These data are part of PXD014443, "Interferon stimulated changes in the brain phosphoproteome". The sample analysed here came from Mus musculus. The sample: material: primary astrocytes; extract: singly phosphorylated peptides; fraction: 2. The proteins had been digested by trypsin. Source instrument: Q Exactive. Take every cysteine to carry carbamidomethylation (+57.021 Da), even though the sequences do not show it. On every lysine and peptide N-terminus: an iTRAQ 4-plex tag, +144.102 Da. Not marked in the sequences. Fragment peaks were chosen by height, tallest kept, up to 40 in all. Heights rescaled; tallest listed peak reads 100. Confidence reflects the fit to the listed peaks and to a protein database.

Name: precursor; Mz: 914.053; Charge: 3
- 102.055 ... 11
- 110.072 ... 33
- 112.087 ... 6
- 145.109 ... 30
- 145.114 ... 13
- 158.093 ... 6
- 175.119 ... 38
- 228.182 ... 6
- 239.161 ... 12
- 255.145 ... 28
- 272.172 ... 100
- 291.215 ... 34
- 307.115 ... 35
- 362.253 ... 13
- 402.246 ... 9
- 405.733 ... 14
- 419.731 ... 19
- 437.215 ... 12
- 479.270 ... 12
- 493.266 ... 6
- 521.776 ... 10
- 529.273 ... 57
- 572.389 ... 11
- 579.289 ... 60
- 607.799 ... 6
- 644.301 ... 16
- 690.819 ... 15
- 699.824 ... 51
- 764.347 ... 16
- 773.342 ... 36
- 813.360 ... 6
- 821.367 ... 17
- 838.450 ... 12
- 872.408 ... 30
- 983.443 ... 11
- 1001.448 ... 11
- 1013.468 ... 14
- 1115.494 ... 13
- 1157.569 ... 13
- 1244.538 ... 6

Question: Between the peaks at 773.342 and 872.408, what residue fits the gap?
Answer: Observed 99.066, residue mass 99.068, matched to valine (V).

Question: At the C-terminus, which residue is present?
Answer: The residue is arginine (R).

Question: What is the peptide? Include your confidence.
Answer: YEKEFGDGS[Phospho]DENEVEDQEPR (confidence 0.99)

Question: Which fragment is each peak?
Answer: 102.055 [imm. E], 112.087 [imm. R-NH3], 145.109 [intact tag], 158.093 [y1-NH3], 175.119 [y1], 255.145 [y2-NH3], 272.172 [y2], 402.246 [int(EK)], 419.731 [b4++], 437.215 [b2], 493.266 [b5++], 521.776 [b6++], 529.273 [y4], 579.289 [b7++], 607.799 [b8++], 644.301 [y5], 699.824 [b10-H3PO4++], 764.347 [b11-H3PO4++], 773.342 [y6], 821.367 [b12-H3PO4++], 838.450 [b4], 872.408 [y7], 983.443 [y8-H2O], 1001.448 [y8], 1115.494 [y9], 1157.569 [b7], 1244.538 [y10]

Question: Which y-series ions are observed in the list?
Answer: y1, y2, y4, y5, y6, y7, y8, y9 and y10.